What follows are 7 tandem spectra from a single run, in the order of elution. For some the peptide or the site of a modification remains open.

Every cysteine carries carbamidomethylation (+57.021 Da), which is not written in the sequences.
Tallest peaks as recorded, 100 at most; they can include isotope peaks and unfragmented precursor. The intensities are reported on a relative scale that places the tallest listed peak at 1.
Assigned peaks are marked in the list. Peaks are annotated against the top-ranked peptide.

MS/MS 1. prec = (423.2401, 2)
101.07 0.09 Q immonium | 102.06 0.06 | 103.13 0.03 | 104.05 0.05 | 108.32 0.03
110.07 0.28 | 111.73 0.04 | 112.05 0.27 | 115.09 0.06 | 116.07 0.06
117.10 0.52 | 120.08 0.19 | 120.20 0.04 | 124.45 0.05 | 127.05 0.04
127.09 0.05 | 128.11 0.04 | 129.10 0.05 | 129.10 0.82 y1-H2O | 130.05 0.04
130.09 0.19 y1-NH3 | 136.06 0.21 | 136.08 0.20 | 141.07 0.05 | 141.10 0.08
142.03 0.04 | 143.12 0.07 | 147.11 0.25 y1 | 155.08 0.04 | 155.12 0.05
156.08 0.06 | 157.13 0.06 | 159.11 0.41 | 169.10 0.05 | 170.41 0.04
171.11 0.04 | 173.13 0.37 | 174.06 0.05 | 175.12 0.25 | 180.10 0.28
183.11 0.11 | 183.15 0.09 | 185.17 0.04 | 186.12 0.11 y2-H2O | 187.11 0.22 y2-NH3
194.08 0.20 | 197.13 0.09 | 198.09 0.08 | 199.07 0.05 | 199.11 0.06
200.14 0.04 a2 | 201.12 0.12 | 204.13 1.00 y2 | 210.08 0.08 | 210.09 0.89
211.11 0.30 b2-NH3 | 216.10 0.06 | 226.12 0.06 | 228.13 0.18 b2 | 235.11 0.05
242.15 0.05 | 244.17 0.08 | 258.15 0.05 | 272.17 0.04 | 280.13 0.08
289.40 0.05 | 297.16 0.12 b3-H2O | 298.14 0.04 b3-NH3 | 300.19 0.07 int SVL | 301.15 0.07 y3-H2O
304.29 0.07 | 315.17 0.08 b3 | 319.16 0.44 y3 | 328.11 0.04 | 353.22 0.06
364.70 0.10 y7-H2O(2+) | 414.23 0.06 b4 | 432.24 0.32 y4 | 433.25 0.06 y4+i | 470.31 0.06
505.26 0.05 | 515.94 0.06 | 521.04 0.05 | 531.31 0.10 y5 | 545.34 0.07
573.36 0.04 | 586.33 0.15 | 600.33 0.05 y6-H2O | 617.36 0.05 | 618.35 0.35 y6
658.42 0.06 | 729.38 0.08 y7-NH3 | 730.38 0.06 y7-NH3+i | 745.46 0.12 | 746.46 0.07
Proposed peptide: VQSVLDGK
How sure: secure

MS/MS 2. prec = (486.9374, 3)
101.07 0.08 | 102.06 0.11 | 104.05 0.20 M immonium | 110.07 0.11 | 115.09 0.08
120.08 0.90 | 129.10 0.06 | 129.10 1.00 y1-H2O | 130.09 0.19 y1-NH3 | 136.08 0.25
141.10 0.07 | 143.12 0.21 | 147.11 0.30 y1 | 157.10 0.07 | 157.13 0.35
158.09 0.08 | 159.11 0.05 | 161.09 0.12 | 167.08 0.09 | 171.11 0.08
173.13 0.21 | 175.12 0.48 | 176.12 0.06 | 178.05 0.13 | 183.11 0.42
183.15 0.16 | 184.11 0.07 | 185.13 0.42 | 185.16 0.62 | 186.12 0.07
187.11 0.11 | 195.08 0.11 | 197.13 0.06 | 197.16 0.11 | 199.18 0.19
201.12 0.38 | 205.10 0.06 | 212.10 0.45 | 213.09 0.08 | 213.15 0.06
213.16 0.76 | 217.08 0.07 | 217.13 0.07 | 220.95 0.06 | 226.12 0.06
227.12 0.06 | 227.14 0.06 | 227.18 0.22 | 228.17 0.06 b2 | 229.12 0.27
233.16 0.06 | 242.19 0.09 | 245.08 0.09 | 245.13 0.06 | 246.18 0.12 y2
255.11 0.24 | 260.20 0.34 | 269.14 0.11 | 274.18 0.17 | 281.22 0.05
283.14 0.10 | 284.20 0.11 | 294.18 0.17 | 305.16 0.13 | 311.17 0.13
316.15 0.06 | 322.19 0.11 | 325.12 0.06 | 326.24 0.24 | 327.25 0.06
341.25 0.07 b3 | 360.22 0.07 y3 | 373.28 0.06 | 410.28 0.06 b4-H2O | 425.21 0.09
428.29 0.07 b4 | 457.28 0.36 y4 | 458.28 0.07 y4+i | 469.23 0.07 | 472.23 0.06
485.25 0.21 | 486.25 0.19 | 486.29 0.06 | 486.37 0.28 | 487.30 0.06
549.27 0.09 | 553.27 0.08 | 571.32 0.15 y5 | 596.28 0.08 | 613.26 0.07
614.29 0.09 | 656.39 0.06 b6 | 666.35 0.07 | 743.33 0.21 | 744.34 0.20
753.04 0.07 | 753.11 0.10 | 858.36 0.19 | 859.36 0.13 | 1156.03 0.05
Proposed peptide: KVLSLDTMNPNVK
How sure: probable

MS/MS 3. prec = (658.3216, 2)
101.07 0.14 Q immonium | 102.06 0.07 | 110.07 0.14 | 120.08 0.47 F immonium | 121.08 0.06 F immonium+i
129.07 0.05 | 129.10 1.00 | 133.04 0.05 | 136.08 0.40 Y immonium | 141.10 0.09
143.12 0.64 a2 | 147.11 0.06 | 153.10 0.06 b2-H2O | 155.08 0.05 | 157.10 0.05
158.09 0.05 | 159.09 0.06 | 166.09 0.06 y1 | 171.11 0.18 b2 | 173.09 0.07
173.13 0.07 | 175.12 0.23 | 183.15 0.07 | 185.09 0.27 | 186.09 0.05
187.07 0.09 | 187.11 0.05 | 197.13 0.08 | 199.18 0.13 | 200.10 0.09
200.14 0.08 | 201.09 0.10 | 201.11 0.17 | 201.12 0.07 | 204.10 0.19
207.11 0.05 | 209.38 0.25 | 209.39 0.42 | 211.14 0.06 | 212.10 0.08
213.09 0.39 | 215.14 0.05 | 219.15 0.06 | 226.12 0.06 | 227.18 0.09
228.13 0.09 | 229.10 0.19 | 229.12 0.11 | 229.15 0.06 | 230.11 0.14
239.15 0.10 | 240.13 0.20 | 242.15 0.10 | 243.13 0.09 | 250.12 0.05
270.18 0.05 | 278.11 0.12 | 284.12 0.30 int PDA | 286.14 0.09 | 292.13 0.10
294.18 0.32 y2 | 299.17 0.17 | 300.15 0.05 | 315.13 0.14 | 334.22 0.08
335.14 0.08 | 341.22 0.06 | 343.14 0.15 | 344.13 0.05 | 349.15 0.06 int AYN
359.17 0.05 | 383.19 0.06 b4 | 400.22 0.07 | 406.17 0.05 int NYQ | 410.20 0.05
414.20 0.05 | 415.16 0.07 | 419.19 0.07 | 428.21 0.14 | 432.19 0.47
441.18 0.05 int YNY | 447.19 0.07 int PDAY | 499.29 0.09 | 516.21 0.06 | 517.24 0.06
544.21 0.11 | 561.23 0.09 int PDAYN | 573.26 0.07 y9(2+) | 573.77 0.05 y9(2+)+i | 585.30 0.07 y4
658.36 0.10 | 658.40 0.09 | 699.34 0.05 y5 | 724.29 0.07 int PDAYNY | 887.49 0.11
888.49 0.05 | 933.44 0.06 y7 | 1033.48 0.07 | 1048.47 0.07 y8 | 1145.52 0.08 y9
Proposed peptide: AVPDAYNYQKF
How sure: favoured

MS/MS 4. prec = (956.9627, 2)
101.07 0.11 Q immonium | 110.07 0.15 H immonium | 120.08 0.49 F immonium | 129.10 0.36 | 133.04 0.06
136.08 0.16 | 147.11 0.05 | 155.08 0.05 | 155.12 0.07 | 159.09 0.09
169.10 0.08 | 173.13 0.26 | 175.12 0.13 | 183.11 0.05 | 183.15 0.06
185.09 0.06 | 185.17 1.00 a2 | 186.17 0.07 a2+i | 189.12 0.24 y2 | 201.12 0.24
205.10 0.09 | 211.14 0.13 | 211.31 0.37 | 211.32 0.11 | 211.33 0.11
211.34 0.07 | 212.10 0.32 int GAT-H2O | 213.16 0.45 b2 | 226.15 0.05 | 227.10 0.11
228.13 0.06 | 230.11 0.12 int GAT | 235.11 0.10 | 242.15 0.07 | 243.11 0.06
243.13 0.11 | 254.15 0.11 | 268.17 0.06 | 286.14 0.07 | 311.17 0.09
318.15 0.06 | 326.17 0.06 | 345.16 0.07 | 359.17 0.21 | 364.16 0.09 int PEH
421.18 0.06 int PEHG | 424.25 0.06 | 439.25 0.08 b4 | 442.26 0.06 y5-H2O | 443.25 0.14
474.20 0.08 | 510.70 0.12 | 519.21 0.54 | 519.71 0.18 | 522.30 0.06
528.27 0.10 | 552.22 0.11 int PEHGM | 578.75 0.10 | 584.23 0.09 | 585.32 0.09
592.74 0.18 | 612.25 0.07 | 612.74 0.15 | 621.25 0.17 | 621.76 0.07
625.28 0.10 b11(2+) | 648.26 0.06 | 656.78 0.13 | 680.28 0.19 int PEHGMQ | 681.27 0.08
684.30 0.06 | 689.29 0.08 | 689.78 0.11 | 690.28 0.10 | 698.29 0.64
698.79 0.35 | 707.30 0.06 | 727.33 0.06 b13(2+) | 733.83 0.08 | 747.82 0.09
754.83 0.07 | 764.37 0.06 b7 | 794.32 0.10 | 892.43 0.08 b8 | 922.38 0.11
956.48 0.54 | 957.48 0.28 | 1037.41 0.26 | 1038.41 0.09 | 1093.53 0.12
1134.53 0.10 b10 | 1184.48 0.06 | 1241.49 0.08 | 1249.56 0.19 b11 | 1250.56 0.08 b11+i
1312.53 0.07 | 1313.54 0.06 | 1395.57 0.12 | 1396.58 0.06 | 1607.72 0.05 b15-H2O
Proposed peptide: VIPEHGMQNQDFGATVLG
How sure: probable

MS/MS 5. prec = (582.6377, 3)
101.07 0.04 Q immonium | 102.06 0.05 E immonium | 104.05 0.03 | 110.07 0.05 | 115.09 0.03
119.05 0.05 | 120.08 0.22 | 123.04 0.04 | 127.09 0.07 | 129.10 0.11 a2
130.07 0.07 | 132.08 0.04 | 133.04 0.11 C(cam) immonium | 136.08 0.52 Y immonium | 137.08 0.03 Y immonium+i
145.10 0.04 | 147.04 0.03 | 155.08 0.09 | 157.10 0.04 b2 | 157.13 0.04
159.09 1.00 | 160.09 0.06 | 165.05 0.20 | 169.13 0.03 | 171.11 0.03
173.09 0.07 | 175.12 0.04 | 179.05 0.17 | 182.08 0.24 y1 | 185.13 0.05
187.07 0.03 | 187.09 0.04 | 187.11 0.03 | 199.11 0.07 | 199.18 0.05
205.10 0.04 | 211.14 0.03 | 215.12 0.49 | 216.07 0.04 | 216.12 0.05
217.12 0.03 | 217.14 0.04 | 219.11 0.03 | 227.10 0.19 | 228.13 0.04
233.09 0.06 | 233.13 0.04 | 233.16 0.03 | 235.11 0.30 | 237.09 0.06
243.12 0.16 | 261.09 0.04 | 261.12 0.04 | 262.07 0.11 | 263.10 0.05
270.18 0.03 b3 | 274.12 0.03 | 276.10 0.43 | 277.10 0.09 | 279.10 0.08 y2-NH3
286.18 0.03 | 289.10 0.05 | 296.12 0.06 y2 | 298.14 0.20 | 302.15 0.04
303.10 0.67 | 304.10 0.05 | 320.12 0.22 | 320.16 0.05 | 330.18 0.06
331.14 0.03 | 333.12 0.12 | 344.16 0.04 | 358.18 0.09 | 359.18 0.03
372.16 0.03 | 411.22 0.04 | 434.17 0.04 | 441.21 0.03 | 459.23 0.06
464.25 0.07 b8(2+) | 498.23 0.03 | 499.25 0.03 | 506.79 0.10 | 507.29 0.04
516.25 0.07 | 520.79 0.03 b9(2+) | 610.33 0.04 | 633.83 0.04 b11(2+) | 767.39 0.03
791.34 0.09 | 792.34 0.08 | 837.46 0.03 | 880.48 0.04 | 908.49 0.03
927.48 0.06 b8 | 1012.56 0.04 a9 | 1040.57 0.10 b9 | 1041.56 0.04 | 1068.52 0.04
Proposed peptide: VGLCQVNRLPEALNY
How sure: probable

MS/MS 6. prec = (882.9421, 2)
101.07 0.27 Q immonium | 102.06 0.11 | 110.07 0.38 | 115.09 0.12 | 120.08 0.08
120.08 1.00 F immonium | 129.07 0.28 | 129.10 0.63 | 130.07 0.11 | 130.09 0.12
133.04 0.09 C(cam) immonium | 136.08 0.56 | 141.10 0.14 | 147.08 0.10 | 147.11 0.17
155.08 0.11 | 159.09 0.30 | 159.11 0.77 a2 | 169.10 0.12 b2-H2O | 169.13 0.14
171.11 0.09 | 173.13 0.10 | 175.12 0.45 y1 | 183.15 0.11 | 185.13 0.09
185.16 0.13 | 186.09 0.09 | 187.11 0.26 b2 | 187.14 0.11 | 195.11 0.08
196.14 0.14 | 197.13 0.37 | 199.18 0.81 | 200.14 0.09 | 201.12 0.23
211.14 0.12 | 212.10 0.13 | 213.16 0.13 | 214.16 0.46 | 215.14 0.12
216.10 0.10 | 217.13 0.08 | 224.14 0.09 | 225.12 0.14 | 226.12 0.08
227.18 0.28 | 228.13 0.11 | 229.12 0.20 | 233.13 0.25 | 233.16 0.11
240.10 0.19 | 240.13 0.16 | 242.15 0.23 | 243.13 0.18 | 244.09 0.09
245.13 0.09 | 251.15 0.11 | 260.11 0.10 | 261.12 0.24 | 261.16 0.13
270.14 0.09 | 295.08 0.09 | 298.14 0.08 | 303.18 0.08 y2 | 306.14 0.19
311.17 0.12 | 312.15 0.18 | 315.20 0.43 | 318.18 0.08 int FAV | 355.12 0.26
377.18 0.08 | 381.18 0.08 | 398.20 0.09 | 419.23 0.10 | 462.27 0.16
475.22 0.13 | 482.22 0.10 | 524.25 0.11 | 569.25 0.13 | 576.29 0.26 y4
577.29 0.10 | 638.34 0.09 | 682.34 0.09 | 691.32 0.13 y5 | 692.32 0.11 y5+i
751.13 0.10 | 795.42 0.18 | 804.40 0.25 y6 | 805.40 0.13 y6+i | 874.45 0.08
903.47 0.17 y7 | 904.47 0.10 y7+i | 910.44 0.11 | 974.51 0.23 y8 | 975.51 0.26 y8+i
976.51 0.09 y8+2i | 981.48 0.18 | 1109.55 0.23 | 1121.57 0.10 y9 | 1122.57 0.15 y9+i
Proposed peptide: SVLDNNFAVLDCLQR picked at isotope +1
How sure: secure

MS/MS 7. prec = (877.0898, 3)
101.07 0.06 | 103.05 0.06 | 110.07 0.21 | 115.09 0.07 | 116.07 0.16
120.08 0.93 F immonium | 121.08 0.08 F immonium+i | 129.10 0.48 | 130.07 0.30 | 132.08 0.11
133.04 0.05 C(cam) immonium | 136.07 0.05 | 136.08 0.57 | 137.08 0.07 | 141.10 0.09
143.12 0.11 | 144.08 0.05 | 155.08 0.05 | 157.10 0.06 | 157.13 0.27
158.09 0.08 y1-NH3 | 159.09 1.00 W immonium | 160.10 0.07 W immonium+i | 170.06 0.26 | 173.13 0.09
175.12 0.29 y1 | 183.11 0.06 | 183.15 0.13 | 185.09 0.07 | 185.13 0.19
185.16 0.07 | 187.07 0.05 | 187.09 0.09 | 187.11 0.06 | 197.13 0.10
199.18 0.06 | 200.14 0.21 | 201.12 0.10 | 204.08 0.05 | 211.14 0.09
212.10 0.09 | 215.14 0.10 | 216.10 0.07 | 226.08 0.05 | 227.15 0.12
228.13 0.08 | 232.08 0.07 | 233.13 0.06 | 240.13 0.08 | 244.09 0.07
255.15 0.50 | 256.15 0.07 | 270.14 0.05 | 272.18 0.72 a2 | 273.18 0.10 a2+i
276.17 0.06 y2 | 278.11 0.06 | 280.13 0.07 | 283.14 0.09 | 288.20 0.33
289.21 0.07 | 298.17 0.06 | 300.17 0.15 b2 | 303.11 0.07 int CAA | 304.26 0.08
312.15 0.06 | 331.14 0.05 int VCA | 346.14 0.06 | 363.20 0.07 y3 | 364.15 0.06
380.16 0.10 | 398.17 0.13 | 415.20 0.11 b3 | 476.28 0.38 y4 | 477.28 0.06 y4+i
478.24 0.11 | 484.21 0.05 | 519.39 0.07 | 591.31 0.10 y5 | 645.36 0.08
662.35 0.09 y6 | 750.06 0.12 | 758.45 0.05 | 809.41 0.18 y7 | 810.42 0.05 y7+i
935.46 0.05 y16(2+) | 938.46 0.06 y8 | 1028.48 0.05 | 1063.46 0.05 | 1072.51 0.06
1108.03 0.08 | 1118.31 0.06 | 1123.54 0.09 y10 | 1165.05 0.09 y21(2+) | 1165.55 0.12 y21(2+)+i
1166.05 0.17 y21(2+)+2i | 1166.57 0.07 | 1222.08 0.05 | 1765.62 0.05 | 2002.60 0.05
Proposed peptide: WLDAASDRLFVCAANEFADLSTR picked at isotope +1
How sure: secure

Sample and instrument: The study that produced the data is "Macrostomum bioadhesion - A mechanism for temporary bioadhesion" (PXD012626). The biological source of the sample is Macrostomum lignano. Conditions of this sample: strain: DV1. The proteins had been digested by trypsin. Fragmentation: HCD; instrument: Q Exactive.